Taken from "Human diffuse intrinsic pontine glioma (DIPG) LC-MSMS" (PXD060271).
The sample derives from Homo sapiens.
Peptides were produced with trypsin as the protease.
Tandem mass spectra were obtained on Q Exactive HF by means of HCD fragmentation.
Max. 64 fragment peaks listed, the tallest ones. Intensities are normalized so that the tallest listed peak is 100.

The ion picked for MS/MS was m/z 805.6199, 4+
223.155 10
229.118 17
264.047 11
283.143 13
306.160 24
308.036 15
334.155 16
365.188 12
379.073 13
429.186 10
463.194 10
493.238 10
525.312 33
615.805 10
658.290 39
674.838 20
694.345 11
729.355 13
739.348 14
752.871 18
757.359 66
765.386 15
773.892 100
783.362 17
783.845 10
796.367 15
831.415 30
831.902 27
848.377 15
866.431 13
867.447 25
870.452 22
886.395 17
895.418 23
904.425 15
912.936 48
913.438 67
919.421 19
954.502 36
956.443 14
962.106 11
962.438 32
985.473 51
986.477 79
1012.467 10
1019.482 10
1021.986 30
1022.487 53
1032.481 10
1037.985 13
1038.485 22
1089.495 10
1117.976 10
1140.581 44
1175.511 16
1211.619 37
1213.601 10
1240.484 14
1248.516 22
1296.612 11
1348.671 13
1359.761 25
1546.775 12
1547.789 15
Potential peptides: unassigned